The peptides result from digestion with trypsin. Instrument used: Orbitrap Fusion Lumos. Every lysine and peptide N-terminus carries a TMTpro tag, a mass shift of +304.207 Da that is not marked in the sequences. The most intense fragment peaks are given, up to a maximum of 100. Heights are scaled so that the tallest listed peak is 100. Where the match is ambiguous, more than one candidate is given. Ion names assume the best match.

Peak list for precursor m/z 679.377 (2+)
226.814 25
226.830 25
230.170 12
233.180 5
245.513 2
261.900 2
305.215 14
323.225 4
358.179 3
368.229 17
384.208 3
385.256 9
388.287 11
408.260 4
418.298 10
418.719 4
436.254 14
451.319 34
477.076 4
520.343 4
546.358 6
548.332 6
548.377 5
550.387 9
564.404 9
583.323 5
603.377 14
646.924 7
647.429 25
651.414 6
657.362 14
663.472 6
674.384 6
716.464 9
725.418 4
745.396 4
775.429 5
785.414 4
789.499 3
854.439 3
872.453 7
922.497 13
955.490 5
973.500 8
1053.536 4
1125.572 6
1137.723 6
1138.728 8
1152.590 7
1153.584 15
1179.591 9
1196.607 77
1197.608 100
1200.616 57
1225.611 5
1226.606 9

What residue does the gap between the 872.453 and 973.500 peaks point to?
The distance between the peaks is 101.047, which fits the residue mass of threonine (T), 101.048.

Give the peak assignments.
385.256 = y3+, 674.384 = y6+, 775.429 = y7+, 922.497 = y8+, 436.254 = b1+, 583.323 = b2+, 785.414 = b4+, 872.453 = b5+, 973.500 = b6+, 368.229 = y3-NH3+, 657.362 = y6-NH3+, 854.439 = b5-H2O+, 955.490 = b6-H2O+, 408.260 = a1+, 305.215 = whole tag

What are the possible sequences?
MFTTSTPLR
Match confidence: confident, 99%

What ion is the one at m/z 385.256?
m/z 385.256 = y3+; the last 3 residues (PLR), charge 1+.